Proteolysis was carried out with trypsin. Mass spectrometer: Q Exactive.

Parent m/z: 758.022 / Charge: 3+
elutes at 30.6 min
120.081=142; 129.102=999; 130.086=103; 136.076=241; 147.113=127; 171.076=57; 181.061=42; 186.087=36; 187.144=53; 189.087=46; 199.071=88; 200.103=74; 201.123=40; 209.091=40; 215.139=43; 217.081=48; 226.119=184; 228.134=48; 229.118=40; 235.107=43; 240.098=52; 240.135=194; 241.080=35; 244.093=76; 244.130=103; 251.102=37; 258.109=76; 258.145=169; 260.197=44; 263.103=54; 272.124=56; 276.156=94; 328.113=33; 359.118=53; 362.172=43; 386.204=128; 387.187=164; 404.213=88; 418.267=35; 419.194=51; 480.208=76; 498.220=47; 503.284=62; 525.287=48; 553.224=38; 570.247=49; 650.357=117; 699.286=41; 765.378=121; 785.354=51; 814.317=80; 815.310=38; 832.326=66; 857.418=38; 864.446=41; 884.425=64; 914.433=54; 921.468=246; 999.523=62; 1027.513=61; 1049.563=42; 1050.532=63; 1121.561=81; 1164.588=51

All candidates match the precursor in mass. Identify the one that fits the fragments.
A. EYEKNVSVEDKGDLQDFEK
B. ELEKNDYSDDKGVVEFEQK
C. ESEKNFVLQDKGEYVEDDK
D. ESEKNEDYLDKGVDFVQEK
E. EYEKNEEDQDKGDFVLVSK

Answer: D

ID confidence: very strong
Peaks accounted for: 147.113 (y1), 276.156 (y2), 404.213 (y3), 503.284 (y4), 650.357 (y5), 765.378 (y6), 864.446 (y7), 921.468 (y8), 1049.563 (y9), 525.287 (y9²⁺), 1164.588 (y10), 217.081 (b2), 832.326 (b7), 129.102 (y1-H2O), 130.086 (y1-NH3), 258.145 (y2-H2O), 386.204 (y3-H2O), 387.187 (y3-NH3), 199.071 (b2-H2O), 328.113 (b3-H2O), 570.247 (b5-H2O), 814.317 (b7-H2O), 815.310 (b7-NH3), 189.087 (a2), 201.123 (internal LD-CO), 228.134 (internal VQ), 229.118 (internal LD), 235.107 (internal DF-CO), 240.098 (internal QE-H2O), 244.093 (internal NE), 244.130 (internal DK), 258.109 (internal QE), 263.103 (internal DF), 272.124 (internal GVD), 359.118 (internal NED), 362.172 (internal VDF), 419.194 (internal GVDF), 120.081 (imm. F), 136.076 (imm. Y)